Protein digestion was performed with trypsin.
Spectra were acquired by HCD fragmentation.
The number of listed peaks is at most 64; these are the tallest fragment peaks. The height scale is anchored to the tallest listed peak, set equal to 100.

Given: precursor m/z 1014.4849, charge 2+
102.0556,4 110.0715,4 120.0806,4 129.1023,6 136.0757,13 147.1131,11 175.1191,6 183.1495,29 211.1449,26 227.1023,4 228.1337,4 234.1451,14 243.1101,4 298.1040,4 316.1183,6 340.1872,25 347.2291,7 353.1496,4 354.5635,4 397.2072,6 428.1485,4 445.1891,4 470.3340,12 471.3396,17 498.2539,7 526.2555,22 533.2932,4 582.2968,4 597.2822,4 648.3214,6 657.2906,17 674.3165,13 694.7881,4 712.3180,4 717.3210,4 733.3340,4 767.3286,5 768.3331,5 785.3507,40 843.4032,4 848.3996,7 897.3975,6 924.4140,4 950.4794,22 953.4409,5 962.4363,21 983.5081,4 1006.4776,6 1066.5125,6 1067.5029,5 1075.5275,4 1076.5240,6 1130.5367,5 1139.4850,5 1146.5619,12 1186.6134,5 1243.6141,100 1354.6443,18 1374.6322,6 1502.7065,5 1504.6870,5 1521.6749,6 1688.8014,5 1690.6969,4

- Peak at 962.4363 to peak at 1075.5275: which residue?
  Peak-to-peak difference 113.0912; matches leucine or isoleucine (L/I), residue mass 113.0841.

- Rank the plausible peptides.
  PLEGEMQPAINAEDADLSK
Posterior probability: 0.99

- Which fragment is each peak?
  147.1131 y1; 234.1451 y2; 347.2291 y3; 533.2932 y5; 648.3214 y6; 848.3996 y8; 962.4363 y9; 1075.5275 y10; 1146.5619 y11; 1243.6141 y12; 1502.7065 y14; 211.1449 b2; 340.1872 b3; 397.2072 b4; 526.2555 b5; 657.2906 b6; 785.3507 b7; 953.4409 b9; 129.1023 y1-H2O; 1354.6443 y13-NH3; 183.1495 a2; 498.2539 a5; 228.1337 internal IN; 102.0556 immonium E; 1076.5240 y10 iso1

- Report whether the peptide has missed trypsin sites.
  No, none.

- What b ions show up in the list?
  b2, b3, b4, b5, b6, b7 and b9.